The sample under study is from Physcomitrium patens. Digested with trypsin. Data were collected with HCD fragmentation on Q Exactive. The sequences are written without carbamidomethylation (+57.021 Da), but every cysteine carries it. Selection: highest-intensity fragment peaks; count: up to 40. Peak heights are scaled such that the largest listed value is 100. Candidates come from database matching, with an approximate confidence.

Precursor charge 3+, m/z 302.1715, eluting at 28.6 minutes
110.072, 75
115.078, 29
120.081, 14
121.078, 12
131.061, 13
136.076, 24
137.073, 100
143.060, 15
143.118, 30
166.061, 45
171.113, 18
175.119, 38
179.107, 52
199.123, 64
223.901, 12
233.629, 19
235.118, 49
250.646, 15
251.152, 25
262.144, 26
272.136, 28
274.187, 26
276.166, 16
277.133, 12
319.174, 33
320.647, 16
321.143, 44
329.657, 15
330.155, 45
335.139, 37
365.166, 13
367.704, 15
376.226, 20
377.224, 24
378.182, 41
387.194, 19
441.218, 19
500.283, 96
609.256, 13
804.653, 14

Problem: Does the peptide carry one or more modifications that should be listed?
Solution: None to report.

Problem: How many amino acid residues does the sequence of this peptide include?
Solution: It contains 8 residues.

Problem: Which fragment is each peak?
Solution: 175.119: y1 +R, 274.187: y2 +V, 500.283: y4 +PE, 250.646: y4++, 319.174: y5++ +H, 367.704: y6++ +P, 171.113: b2 +VA, 143.118: a2, 110.072: Imm-H

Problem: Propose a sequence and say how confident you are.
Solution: VAPHPEVR, 0.99

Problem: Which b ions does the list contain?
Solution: b2.

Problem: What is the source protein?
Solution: Peptidase M6-like domain-containing protein (LOC112290453, A0A7I4AJ60), residues 72 to 79.

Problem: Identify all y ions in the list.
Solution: y1, y2, y4, y5 and y6.